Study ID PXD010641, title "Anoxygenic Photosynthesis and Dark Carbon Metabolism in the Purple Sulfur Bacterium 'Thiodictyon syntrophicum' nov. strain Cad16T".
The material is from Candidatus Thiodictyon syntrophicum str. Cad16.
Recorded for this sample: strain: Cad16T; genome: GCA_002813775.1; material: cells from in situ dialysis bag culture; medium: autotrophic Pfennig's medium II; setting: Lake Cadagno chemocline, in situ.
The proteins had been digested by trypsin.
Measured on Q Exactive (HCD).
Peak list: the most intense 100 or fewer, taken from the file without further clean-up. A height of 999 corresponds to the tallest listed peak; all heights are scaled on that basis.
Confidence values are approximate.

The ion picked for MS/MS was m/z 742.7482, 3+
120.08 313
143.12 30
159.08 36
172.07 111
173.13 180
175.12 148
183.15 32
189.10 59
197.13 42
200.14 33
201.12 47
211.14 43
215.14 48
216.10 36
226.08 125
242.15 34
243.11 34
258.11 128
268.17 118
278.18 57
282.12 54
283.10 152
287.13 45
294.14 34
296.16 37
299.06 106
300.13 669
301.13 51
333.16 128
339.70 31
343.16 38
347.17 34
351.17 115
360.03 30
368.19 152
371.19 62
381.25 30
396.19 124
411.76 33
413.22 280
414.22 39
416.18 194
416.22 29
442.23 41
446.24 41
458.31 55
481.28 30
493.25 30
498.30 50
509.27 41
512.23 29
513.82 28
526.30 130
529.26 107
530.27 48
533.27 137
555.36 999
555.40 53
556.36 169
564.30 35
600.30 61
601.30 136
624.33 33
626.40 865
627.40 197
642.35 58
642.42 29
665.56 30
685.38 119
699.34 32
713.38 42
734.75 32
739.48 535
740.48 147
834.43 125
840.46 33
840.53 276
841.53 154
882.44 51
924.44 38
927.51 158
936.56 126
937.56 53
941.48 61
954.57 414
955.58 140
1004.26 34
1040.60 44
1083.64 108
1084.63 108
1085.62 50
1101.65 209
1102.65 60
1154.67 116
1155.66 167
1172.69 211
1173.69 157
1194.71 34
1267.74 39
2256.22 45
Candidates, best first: {"GNQIISAQEIAFNTLAPAVIR": "99%"}
Calculated mass: 2225.2168 Da; Share of listed intensity explained: 74%; Taxon: Candidatus Thiodictyon
Peak identities:
- 120.08: F immonium
- 159.08: int(SA)
- 172.07: b2
- 173.13: int(IS-CO)
- 175.12: y1
- 197.13: int(TL-H2O)
- 201.12: int(IS)
- 215.14: int(TL)
- 216.10: int(NT)
- 242.15: int(QI)
- 243.11: int(NQ)
- 258.11: int(QE)
- 268.17: int(PAV)
- 278.18: y5++
- 282.12: b3-H2O
- 283.10: b3-NH3
- 287.13: int(SAQ)
- 300.13: b3
- 301.13: b3 isotope
- 333.16: int(AFN)
- 371.19: int(QEI)
- 381.25: int(PAVI)
- 396.19: b4-NH3
- 411.76: y8-H2O++
- 413.22: b4
- 414.22: b4 isotope
- 416.18: int(SAQE)
- 442.23: int(AQEI)
- 446.24: int(IAFN)
- 458.31: y4
- 498.30: a5
- 509.27: b5-NH3
- 526.30: b5
- 555.36: y5
- 556.36: y5 isotope
- 626.40: y6
- 627.40: y6 isotope
- 739.48: y7
- 740.48: y7 isotope
- 840.53: y8
- 841.53: y8 isotope
- 924.44: b9-NH3
- 936.56: y9-H2O
- 941.48: b9
- 954.57: y9
- 955.58: y9 isotope
- 1083.64: y10-H2O
- 1084.63: y10-NH3
- 1085.62: y10-NH3 isotope
- 1101.65: y10
- 1102.65: y10 isotope
- 1154.67: y11-H2O
- 1155.66: y11-NH3